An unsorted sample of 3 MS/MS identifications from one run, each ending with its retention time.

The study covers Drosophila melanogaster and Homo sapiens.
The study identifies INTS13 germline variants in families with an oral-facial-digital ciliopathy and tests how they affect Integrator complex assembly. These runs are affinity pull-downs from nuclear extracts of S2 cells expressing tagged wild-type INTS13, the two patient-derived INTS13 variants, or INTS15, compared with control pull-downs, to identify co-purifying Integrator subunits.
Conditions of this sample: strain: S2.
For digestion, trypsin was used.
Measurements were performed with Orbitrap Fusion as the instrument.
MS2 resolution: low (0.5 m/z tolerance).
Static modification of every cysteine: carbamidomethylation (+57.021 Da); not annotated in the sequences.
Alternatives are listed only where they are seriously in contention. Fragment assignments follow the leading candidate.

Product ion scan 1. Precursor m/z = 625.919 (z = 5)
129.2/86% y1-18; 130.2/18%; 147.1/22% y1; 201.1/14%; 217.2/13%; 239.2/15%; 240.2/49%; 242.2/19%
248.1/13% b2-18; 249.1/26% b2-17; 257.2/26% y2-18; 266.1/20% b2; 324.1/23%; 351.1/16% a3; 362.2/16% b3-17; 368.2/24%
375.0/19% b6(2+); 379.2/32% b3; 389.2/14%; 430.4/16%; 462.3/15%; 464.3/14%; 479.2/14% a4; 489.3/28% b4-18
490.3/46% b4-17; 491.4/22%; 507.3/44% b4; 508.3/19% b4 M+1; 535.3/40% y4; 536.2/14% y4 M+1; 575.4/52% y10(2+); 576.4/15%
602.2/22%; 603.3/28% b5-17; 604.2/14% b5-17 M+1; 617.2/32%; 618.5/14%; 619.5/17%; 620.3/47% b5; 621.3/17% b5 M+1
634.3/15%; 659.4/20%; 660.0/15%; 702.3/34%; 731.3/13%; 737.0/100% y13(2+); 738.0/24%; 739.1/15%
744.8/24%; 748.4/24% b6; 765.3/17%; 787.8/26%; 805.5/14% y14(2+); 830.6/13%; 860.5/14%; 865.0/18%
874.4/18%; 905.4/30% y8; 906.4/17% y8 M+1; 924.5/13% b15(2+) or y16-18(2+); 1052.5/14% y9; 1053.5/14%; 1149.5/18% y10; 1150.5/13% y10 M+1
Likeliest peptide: QHLQLQQQQQQQHPPEPFGGQQPYKK
How sure: 99%
RT: 14.8 min

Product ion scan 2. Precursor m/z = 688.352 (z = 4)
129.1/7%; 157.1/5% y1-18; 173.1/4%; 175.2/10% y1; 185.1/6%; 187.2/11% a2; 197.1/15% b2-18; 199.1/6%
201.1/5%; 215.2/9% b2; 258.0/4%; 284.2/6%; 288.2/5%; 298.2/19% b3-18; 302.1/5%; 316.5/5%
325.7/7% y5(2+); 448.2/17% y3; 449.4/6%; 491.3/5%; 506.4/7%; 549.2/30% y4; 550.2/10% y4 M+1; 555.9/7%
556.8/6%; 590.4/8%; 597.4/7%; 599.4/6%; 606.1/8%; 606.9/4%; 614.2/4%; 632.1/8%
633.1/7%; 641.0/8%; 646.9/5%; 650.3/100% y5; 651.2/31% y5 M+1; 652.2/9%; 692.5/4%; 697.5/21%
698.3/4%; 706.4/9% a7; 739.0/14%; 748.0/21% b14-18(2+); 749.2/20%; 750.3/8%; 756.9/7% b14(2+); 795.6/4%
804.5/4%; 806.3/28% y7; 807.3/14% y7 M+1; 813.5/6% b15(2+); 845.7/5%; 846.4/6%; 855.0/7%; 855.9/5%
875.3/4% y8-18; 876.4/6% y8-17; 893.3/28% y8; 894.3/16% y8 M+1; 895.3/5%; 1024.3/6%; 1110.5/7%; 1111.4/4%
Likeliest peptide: LTTPTYGDLNHLVSLTMSGVTTCLR
How sure: 99%
RT: 34.9 min

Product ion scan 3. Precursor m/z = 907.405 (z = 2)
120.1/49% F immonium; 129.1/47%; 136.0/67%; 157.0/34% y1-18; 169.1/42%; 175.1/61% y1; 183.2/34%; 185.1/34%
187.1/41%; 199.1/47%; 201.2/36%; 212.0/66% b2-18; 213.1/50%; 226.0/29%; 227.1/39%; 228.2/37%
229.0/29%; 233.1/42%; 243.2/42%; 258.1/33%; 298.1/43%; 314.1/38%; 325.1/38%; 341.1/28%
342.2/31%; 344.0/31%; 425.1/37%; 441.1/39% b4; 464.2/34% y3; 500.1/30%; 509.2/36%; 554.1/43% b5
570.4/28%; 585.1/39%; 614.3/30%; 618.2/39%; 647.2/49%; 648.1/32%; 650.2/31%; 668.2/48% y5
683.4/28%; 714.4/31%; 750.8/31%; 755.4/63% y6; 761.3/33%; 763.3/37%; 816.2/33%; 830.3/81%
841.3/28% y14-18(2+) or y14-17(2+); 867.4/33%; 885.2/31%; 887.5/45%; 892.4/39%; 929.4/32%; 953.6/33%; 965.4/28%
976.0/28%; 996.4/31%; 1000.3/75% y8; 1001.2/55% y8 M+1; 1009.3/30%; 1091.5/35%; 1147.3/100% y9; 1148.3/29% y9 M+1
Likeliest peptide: DNPNLLFNMSGFECR
How sure: 99%
RT: 32.2 min